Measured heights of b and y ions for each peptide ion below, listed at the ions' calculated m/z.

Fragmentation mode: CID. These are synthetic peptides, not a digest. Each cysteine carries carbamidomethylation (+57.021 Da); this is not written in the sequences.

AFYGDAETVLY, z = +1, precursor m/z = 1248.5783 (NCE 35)
1067.504 : 1.000 b(10)
954.420 : 0.991 b(9)
754.304 : 0.195 b(7)
855.352 : 0.154 b(8)
867.409 : 0.073 y(8)
1030.473 : 0.071 y(9)
554.225 : 0.055 b(5)
625.262 : 0.045 b(6)
695.361 : 0.029 y(6)
810.388 : 0.022 y(7)
624.324 : 0.007 y(5)
439.198 : 0.006 b(4)
495.281 : 0.004 y(4)
394.234 : 0.003 y(3)
1177.541 : 0.001 y(10)

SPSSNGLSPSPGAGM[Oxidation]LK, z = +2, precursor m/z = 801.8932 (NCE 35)
873.450 : 1.000 y(9)
960.482 : 0.861 y(10)
689.365 : 0.369 y(7)
730.337 : 0.179 b(8)
1130.587 : 0.165 y(12)
709.851 : 0.152 y(15)^2+
914.421 : 0.124 b(10)
643.305 : 0.106 b(7)
1073.566 : 0.091 y(11)
758.377 : 0.085 y(16)^2+
1244.630 : 0.069 y(13)
1456.674 : 0.058 b(16)
776.397 : 0.057 y(8)
464.254 : 0.056 y(4)
666.335 : 0.051 y(14)^2+
473.199 : 0.048 b(5)
1331.662 : 0.036 y(14)
1139.533 : 0.036 b(13)
530.221 : 0.034 b(6)
1418.694 : 0.034 y(15)
535.291 : 0.024 y(5)
592.312 : 0.022 y(6)
1343.590 : 0.021 b(15)
437.229 : 0.018 y(9)^2+
407.232 : 0.018 y(3)
537.287 : 0.018 y(11)^2+
827.389 : 0.017 b(9)
359.156 : 0.017 b(4)
272.124 : 0.015 b(3)
1068.496 : 0.014 b(12)
622.819 : 0.013 y(13)^2+
1196.554 : 0.010 b(14)
1011.474 : 0.009 b(11)
260.197 : 0.009 y(2)
480.745 : 0.007 y(10)^2+

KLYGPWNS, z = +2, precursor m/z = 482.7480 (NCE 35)
405.250 : 1.000 b(3)
560.246 : 0.962 y(5)
745.403 : 0.799 b(6)
430.227 : 0.795 b(7)^2+
723.310 : 0.672 y(6)
859.446 : 0.615 b(7)
242.186 : 0.361 b(2)
462.271 : 0.307 b(4)
503.225 : 0.257 y(4)
406.172 : 0.254 y(3)
373.205 : 0.214 b(6)^2+
220.093 : 0.170 y(2)
559.324 : 0.095 b(5)
836.394 : 0.056 y(7)
280.166 : 0.016 b(5)^2+

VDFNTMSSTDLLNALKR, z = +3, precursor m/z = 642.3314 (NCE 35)
855.946 : 1.000 y(15)^2+
782.412 : 0.333 y(14)^2+
725.390 : 0.302 y(13)^2+
913.459 : 0.296 y(16)^2+
674.866 : 0.283 y(12)^2+
609.346 : 0.200 y(11)^2+
565.830 : 0.159 y(10)^2+
215.103 : 0.068 b(2)
577.262 : 0.028 b(5)
362.171 : 0.027 b(3)
476.214 : 0.020 b(4)
708.302 : 0.013 b(6)
414.277 : 0.012 y(7)^2+
522.314 : 0.008 y(9)^2+
601.378 : 0.008 y(5)
827.546 : 0.006 y(7)
471.790 : 0.005 y(8)^2+
795.334 : 0.003 b(7)
714.462 : 0.003 y(6)
487.335 : 0.002 y(4)
416.298 : 0.002 y(3)
303.214 : 0.002 y(2)
882.366 : 0.002 b(8)
1098.441 : 0.001 b(10)
942.573 : 0.001 y(8)
1043.621 : 0.001 y(9)
1130.653 : 0.001 y(10)
1217.685 : 0.001 y(11)
1622.773 : 0.001 b(15)
1348.725 : 0.001 y(12)
1211.525 : 0.001 b(11)
1324.609 : 0.001 b(12)